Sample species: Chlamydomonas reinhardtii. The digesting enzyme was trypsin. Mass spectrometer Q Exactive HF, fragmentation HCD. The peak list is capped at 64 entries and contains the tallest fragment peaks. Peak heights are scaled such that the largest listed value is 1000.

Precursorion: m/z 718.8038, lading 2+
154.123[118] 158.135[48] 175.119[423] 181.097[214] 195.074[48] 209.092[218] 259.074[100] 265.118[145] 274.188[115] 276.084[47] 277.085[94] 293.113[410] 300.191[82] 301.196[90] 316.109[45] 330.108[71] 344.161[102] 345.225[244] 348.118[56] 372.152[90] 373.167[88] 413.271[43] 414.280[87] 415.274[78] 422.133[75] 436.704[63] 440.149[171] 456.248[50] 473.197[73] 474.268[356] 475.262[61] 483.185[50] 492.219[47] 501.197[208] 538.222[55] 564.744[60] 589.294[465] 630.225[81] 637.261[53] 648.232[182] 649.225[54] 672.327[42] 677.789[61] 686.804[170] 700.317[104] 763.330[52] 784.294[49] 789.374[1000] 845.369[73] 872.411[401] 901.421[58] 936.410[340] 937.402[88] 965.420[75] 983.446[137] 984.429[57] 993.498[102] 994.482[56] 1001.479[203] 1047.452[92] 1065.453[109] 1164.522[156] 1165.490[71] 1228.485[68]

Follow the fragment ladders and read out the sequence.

With a charge of 2+, the precursor at m/z 718.8038 amounts to 1435.593 Da as a neutral molecule.

Start at 19.018 (water plus a proton) and follow the y series from the C-terminus:
y1 175.119: +156.101 = R
y2 274.188: +99.069 = V
y3 345.225: +71.037 = A
y4 474.268: +129.043 = E
y5 589.294: +115.026 = D
y7 789.374: +200.080 = tentatively A + E, or C + P, order unknown
y8 936.410: +147.036 = M(+15.99)
y9 1065.453: +129.043 = E
Last y -> MH+ (whole peptide): 371.15 = a gap of unknown composition

Stepping through the b ions from the N-terminus, beginning from a proton (1.007):
b2 209.092: +208.085 = tentatively A + H, order unknown
b3 372.152: +163.060 = Y
b4 501.197: +129.045 = E
b5 648.232: +147.035 = M(+15.99)

The steps fix <208.085>YEM[Oxidation]<200.080>DEAVR, where a mass stands for residues that they leave open.

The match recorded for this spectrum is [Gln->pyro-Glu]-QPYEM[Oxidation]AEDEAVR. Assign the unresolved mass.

208.085 = [Gln->pyro-Glu]-QP (calculated 208.085)
200.080 = AE (calculated 200.080)
Calculated mass 1435.593 Da; observed 1435.593 Da.

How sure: near certain
Annotation: 175.119 -> y1, 181.097 -> a2, 209.092 -> b2, 259.074 -> int. EM[Oxidation]-H2O, 265.118 -> int. YE-CO, 274.188 -> y2, 277.085 -> int. EM[Oxidation], 293.113 -> int. YE, 344.161 -> a3, 345.225 -> y3, 372.152 -> b3, 440.149 -> int. YEM[Oxidation], 474.268 -> y4, 483.185 -> b4-H2O, 501.197 -> b4, 589.294 -> y5, 630.225 -> b5-H2O, 648.232 -> b5, 686.804 -> p-CH4SO++, 789.374 -> y7, 872.411 -> y8-CH4SO, 936.410 -> y8, 1065.453 -> y9, 1164.522 -> y10-CH4SO